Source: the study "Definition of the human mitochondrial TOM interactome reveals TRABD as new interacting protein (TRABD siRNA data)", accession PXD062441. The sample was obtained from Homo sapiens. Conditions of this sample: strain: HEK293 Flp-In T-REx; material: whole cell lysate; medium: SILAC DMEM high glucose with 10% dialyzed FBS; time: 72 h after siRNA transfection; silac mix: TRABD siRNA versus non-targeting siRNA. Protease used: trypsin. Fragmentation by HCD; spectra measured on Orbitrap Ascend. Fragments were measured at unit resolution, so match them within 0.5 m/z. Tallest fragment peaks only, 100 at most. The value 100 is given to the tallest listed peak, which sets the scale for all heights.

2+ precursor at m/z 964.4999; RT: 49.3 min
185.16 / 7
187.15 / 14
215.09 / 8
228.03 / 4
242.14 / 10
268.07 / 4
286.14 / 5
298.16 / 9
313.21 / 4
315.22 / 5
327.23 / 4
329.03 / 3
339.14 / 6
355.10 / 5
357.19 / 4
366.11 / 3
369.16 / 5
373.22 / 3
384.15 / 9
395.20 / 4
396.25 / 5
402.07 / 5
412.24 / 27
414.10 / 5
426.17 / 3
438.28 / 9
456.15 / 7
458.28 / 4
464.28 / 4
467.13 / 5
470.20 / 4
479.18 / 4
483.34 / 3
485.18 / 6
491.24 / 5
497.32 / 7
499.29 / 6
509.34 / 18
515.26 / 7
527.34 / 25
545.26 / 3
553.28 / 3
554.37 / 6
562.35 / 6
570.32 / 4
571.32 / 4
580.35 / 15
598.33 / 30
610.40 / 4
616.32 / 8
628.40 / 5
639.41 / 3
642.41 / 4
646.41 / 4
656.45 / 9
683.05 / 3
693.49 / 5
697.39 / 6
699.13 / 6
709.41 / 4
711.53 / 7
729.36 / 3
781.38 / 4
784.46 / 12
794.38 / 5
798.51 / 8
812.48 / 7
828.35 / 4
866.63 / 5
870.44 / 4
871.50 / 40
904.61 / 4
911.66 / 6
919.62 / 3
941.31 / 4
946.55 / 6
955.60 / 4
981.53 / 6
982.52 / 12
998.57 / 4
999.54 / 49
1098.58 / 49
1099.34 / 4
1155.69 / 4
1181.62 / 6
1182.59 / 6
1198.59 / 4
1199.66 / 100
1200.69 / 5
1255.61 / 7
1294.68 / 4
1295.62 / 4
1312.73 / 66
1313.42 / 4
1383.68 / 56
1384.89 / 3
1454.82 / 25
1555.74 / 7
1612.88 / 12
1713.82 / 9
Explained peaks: 185.16: y1 | 187.15: a2 | 215.09: b2 | 298.16: b3-H2O or y2 | 373.22: b4 | 395.20: y3-NH3 | 412.24: y3 | 509.34: y4-H2O | 527.34: y4 or b6-H2O | 545.26: b6 | 598.33: b7-H2O | 616.32: b7 | 639.41: y5-NH3 | 656.45: y5 | 711.53: b8-H2O | 784.46: y6 | 812.48: b9-H2O | 871.50: y7 | 911.66: b10-H2O | 955.60: prec-H2O++ | 981.53: y8-H2O | 982.52: y8-NH3 | 999.54: y8 | 1098.58: y9 | 1181.62: y10-H2O | 1199.66: y10 | 1200.69: y10 13C | 1255.61: b13-NH3 | 1294.68: y11-H2O | 1312.73: y11 | 1383.68: y12 | 1454.82: y13 | 1612.88: y15 | 1713.82: y16
First choice: TLTGTAALTVQSQEDNLR[Label:13C(6)15N(4)] (secure, 99%)
Modifications: a heavy SILAC label on R18
Chemical formula: C73[13C]6H136N20[15N]4O31
Theoretical neutral mass: 1926.9886 Da
Mass error: -1.7 ppm
Share of listed intensity explained: 67%
Species: Homo sapiens
Observed mass: 1926.985 Da
Order taken from the database: T1-L2, E14-D15, N16-L17